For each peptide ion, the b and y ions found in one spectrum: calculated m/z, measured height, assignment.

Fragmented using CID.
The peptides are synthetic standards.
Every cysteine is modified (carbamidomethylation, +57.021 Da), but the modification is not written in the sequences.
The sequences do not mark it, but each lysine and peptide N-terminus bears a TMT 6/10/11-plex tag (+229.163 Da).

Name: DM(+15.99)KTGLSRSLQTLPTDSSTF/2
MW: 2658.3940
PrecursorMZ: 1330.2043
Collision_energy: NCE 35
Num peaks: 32
754.325 262 y7
782.450 10 b10^2+
846.479 40 b11^2+
849.490 10 b3
867.409 61 y8
897.003 81 b12^2+
905.963 161 y17^2+
950.538 20 b4
953.545 161 b13^2+
968.457 20 y9
1002.072 20 b14^2+
1007.560 20 b5
1052.595 30 b15^2+
1084.592 30 y18^2+
1096.516 20 y10
1110.109 999 b16^2+
1120.644 30 b6
1153.625 40 b17^2+
1158.109 202 y19^2+
1197.141 20 b18^2+
1207.676 40 b7
1247.665 61 b19^2+
1363.777 10 b8
1450.809 10 b9
1452.733 30 y13
1539.765 30 y14
1563.893 30 b10
1691.951 40 b11
1709.870 61 y16
1792.999 30 b12
1810.918 40 y17
1906.083 91 b13

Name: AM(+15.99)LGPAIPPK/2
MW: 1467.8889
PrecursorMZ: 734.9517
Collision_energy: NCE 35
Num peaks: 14
301.207 30 b1
376.276 320 y1
448.243 50 b2
473.328 60 y2
561.327 70 b3
570.381 999 y3
618.348 110 b4
683.465 50 y4
786.438 120 b6
851.555 100 y6
899.522 689 b7
908.577 80 y7
1021.661 30 y8
1168.696 10 y9

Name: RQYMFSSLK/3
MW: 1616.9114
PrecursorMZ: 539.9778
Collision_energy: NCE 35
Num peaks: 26
245.184 19 y2^2+
257.669 77 b2^2+
339.200 154 b3^2+
376.276 999 y1
386.271 115 b1
404.720 442 b4^2+
405.750 58 y5^2+
471.270 19 y6^2+
478.255 672 b5^2+
489.360 538 y2
514.330 77 b2
521.771 519 b6^2+
552.802 38 y7^2+
565.287 250 b7^2+
576.392 730 y3
621.829 346 b8^2+
663.424 768 y4
677.393 58 b3
808.434 154 b4
810.492 327 y5
941.533 38 y6
955.502 77 b5
1042.534 19 b6
1104.596 19 y7
1129.566 19 b7
1242.650 38 b8

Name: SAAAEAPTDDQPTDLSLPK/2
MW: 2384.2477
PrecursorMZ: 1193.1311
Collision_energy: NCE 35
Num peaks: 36
376.276 60 y1
388.239 90 b2
459.276 170 b3
473.328 999 y2
530.314 220 b4
586.413 150 y3
659.356 749 b5
673.445 190 y4
729.388 50 y11^2+
730.393 879 b6
786.529 619 y5
827.446 20 b7
828.438 20 y13^2+
863.957 20 y14^2+
901.556 70 y6
928.494 50 b8
1002.603 20 y7
1043.521 519 b9
1099.656 340 y8
1158.548 749 b10
1227.715 310 y9
1286.606 410 b11
1342.742 470 y10
1383.659 20 b12
1457.769 60 y11
1484.707 30 b13
1558.816 20 y12
1599.734 609 b14
1655.869 689 y13
1712.818 180 b15
1726.906 360 y14
1799.850 140 b16
1855.949 70 y15
1912.934 569 b17
1926.986 50 y16
1998.023 40 y17

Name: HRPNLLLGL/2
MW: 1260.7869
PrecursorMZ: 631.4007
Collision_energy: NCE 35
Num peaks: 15
302.207 20 y3
367.229 70 b1
424.259 160 b5^2+
480.801 799 b6^2+
523.330 240 b2
528.376 20 y5
537.343 999 b7^2+
565.853 519 b8^2+
734.426 20 b4
739.471 30 y7
847.510 40 b5
895.572 50 y8
960.594 130 b6
1073.678 20 b7
1130.700 10 b8

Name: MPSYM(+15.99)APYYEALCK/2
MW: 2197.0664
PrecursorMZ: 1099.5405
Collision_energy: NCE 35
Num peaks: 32
361.211 250 b1
376.276 100 y1
458.263 20 b2
536.306 230 y2
545.295 60 b3
588.302 10 y7^2+
636.828 30 y8^2+
649.390 140 y3
672.347 20 y9^2+
708.359 150 b4
720.428 290 y4
827.396 40 y11^2+
849.470 200 y5
855.394 160 b5
870.912 30 y12^2+
919.439 430 y13^2+
926.431 200 b6
1012.534 200 y6
1023.484 30 b7
1175.597 70 y7
1186.547 50 b8
1272.650 999 y8
1343.687 330 y9
1349.611 70 b9
1478.653 110 b10
1490.722 90 y10
1549.690 50 b11
1653.785 30 y11
1662.775 60 b12
1740.818 10 y12
1822.805 70 b13
1837.870 360 y13

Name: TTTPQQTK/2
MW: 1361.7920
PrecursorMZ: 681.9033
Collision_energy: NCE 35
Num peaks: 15
331.218 140 b1
376.276 130 y1
415.750 30 y5^2+
432.266 130 b2
466.274 10 y6^2+
477.323 200 y2
533.313 490 b3
605.382 140 y3
733.441 30 y4
758.425 80 b5
830.493 999 y5
886.483 110 b6
931.541 140 y6
987.531 80 b7
1032.589 240 y7

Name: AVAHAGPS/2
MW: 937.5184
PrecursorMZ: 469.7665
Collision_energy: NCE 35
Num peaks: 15
203.103 579 y2
260.124 130 y3
301.207 50 b1
304.690 460 b4^2+
331.161 220 y4
340.208 380 b5^2+
368.719 999 b6^2+
400.276 230 b2
417.245 569 b7^2+
539.257 20 y6
608.372 949 b4
638.326 40 y7
679.409 519 b5
736.430 569 b6
833.483 30 b7

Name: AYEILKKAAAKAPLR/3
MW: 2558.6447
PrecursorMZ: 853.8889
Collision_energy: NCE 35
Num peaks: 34
301.207 100 b1
385.256 140 y3
407.279 60 y5^2+
442.798 20 y6^2+
456.293 180 y4
464.271 80 b2
513.835 80 y8^2+
588.873 380 b6^2+
593.313 380 b3
692.464 260 y9^2+
706.397 220 b4
767.502 999 b7^2+
803.021 719 b8^2+
813.551 220 y5
819.481 160 b5
838.539 380 b9^2+
871.093 240 y10^2+
874.058 120 b10^2+
884.588 320 y6
927.635 400 y11^2+
955.625 360 y7
984.177 539 y12^2+
1026.662 320 y8
1048.698 320 y13^2+
1052.687 539 b11^2+
1088.205 500 b12^2+
1130.230 839 y14^2+
1136.732 100 b13^2+
1176.739 160 b6
1193.274 619 b14^2+
1383.920 60 y9
1533.997 80 b7
1676.071 20 b9
1747.109 20 b10

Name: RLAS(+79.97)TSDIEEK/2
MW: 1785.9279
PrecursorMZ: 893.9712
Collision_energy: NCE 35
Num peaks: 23
376.276 250 y1
386.271 120 b1
499.355 50 b2
505.318 240 y2
570.393 160 b3
634.361 130 y3
644.797 20 y9^2+
701.339 20 y10^2+
706.337 90 b10^2+
737.391 20 b4
747.445 999 y4
838.439 50 b5
862.472 559 y5
925.471 30 b6
949.504 170 y6
1040.498 400 b7
1050.552 360 y7
1153.582 100 b8
1217.550 90 y8
1282.624 90 b9
1288.587 30 y9
1401.671 70 y10
1411.667 110 b10

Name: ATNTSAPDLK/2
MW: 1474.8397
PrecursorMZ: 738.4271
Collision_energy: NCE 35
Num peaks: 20
301.207 80 b1
376.276 340 y1
386.742 20 y5^2+
402.255 60 b2
430.258 40 y6^2+
489.360 999 y2
516.298 110 b3
588.327 60 y9^2+
604.387 50 y3
617.346 160 b4
701.440 470 y4
704.378 200 b5
772.477 120 y5
775.415 360 b6
859.509 140 y6
960.556 110 y7
987.494 839 b8
1074.599 90 y8
1100.578 180 b9
1175.647 110 y9

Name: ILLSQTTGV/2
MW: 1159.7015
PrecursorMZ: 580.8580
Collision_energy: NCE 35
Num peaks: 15
175.108 71 y2
276.155 428 y3
343.254 214 b1
377.203 428 y4
456.338 214 b2
505.262 214 y5
569.422 857 b3
592.294 500 y6
656.454 214 b4
705.378 143 y7
784.513 713 b5
818.462 143 y8
885.561 999 b6
986.608 428 b7
1043.630 214 b8

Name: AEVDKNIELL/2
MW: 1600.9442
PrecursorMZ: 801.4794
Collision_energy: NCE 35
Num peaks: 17
301.207 30 b1
430.250 90 b2
501.305 50 b5^2+
529.318 40 b3
558.327 260 b6^2+
601.356 190 y5
614.869 320 b7^2+
644.345 390 b4
679.390 999 b8^2+
735.932 899 b9^2+
958.613 340 y6
1001.603 10 b5
1073.640 60 y7
1115.646 10 b6
1172.709 60 y8
1228.730 10 b7
1301.751 40 y9